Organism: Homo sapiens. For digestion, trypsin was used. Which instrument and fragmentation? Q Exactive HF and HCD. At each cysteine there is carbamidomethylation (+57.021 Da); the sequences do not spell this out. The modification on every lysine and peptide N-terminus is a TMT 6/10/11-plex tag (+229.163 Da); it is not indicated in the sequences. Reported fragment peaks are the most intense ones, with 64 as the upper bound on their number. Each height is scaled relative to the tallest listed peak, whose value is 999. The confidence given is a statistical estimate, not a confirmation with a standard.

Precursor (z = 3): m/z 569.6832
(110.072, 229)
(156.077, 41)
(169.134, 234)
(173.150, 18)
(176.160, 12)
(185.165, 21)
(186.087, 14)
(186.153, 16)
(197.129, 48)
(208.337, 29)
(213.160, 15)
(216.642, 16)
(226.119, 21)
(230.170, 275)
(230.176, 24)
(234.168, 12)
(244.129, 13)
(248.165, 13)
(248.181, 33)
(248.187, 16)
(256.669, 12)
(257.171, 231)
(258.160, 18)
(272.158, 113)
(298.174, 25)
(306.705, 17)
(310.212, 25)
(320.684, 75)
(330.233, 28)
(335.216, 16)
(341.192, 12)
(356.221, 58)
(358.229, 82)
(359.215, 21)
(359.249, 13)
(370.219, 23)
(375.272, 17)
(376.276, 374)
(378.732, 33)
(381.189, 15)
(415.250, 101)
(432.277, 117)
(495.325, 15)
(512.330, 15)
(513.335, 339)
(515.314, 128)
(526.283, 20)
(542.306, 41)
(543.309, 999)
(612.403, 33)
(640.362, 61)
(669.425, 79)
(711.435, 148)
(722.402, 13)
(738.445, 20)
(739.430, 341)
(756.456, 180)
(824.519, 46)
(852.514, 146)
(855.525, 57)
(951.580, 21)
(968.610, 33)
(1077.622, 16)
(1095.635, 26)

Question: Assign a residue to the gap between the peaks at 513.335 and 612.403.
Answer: For a gap of 99.068, the match is valine (V), with residue mass 99.068.

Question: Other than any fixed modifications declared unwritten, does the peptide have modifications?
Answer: None.

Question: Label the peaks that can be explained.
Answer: imm. H 110.072 | internal PV-CO 169.134 | internal VL-CO 185.165 | internal GQ 186.087 | internal PV 197.129 | internal VL 213.160 | internal QP 226.119 | tag ion 230.170 | internal VSG 244.129 | y2 2+ 257.171 | y3 2+ 306.705 | internal PVL 310.212 | a1 330.233 | y4 2+ 335.216 | b1 358.229 | y1-NH3 359.249 | y5-NH3 2+ 370.219 | y1 376.276 | y5 2+ 378.732 | internal SGVH 381.189 | b2 415.250 | y2-H2O 495.325 | y2 513.335 | a3 515.314 | b3-NH3 526.283 | b3 543.309 | y3 612.403 | b4 640.362 | y4 669.425 | a5 711.435 | b5-NH3 722.402 | y5-H2O 738.445 | b5 739.430 | y5 756.456 | a6 824.519 | b6 852.514 | y6 855.525 | b7 951.580 | y7 968.610 | b9-H2O 1077.622 | b9 1095.635

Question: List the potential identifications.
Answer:
* QGQPVLVSGVHK, almost certain

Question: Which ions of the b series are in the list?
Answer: b1, b2, b3, b4, b5, b6, b7 and b9.